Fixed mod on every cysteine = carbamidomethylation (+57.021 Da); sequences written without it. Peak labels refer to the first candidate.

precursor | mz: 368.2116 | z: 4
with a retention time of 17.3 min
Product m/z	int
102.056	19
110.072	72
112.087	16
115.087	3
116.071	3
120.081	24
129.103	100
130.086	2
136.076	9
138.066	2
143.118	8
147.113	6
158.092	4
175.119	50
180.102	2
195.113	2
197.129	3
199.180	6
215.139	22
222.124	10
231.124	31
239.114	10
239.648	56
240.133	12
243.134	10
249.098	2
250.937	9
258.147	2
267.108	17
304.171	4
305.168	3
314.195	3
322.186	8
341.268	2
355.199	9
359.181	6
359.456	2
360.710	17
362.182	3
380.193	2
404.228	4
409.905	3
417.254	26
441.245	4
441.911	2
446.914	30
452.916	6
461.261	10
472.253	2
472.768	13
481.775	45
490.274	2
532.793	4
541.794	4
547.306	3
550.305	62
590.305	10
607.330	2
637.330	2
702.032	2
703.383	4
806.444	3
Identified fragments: y1 at 175.119; y3^2+ at 239.648; y4 at 607.330; y4^2+ at 304.171; y5^2+ at 360.710; y6^2+ at 417.254; y7^2+ at 481.775; y8^2+ at 550.305; y9^3+ at 409.905; y10^3+ at 452.916; b2 at 243.134; b5 at 637.330; y1-NH3 at 158.092; y2-NH3 at 314.195; y3-NH3 at 461.261; y4-NH3 at 590.305; y5-NH3 at 703.383; y7-H2O^2+ at 472.768; y8-NH3^2+ at 541.794; b4-H2O at 490.274; a2 at 215.139; int. HE-CO at 239.114; int. EK-H2O at 240.133; int. HE-H2O at 249.098; int. EK at 258.147; int. HE at 267.108; int. HEL-H2O at 362.182; int. HEL at 380.193; imm E at 102.056; imm H at 110.072; imm R-NH3 at 112.087; imm F at 120.081
Interpretation: LEKHELIEFRR (very high)
Modified residues: none; Molecular formula: C66H108N20O18; Precursor error: +1.5 ppm; Bonds covered: 9 of 10; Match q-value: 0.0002

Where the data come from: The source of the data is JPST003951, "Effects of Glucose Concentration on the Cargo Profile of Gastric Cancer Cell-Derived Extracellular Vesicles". The sample is from Mus musculus. The study asks how glucose availability shapes the cargo of extracellular vesicles released by gastric cancer cells. GAN-KP mouse gastric cancer cells were cultured in normal glucose, high glucose or long-term high glucose (a model of chronic diabetes), and EVs from the conditioned media were profiled by proteomics and transcriptomics. Sample details: strain: GAN-KP gastric cancer cells; material: extracellular vesicles from conditioned medium. Peptides were produced with trypsin as the protease. Acquired on Q Exactive.